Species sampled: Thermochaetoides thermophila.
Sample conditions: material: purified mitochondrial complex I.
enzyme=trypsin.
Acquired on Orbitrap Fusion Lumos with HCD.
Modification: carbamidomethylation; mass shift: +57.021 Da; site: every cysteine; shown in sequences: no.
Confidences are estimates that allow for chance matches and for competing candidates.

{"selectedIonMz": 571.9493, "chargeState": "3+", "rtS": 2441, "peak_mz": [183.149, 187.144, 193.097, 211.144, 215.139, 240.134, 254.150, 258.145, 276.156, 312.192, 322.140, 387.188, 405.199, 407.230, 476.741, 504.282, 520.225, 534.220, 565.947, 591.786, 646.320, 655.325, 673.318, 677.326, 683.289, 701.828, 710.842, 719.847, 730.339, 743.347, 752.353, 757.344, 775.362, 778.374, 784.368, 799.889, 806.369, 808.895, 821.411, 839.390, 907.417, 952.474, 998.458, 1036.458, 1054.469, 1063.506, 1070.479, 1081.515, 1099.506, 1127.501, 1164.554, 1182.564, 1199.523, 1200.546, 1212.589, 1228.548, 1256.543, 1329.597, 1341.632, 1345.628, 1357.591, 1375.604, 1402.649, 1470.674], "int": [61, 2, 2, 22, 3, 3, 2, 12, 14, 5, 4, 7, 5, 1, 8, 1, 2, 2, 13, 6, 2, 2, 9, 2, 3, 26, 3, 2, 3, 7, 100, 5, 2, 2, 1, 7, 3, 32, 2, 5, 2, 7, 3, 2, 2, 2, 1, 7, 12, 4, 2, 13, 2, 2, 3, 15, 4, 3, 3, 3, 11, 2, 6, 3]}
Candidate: PLTGYTEIRYDEEK
Confidence: 0.99
Modifications: none
Theoretical neutral mass: 1712.8257 Da
Bonds covered: 13 of 13
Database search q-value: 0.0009
From protein: NADH-ubiquinone oxidoreductase 30.4 kDa subunit-like protein (CTHT_0043400, G0S8U1)
Species: Chaetomium thermophilum
Peptide ends: one end was not made by the enzyme
Order taken from the database: none
Annotation:
- a(2), 183.149
- internal-LT-CO, 187.144
- b(2), 211.144
- internal-LT, 215.139
- y(2)-H2O, 258.145
- y(2), 276.156
- b(3), 312.192
- internal-TGY, 322.140
- y(3)-H2O, 387.188
- y(3), 405.199
- y(7)(2+), 476.741
- y(4), 520.225
- p-H2O(3+), 565.947
- y(9)(2+), 591.786
- b(11)-H2O(2+), 646.320
- b(11)(2+), 655.325
- y(10)(2+), 673.318
- y(5), 683.289
- y(11)(2+), 701.828
- b(12)-H2O(2+), 710.842
- b(12)(2+), 719.847
- y(12)-H2O(2+), 743.347
- y(12)(2+), 752.353
- b(13)-H2O(2+), 775.362
- b(13)(2+), 784.368
- y(13)-H2O(2+), 799.889
- y(13)(2+), 808.895
- y(6), 839.390
- y(7), 952.474
- y(8)-H2O, 1063.506
- y(8), 1081.515
- y(9)-H2O, 1164.554
- y(9), 1182.564
- y(10), 1345.628
- y(11), 1402.649